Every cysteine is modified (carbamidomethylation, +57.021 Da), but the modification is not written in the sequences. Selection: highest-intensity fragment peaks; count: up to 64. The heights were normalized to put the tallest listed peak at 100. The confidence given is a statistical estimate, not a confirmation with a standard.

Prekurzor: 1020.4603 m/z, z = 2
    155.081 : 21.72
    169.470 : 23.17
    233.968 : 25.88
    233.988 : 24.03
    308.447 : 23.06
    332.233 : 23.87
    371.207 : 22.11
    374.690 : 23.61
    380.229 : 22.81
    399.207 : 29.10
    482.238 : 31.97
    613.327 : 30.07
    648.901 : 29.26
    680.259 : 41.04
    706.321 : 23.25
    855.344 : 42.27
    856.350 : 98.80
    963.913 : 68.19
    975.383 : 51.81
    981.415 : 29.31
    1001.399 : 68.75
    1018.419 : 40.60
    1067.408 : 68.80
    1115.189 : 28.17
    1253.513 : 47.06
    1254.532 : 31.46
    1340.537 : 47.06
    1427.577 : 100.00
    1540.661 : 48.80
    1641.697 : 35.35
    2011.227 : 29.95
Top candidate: none found

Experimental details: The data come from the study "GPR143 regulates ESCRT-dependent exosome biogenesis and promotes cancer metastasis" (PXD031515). The sample comes from Homo sapiens. Source instrument: Q Exactive.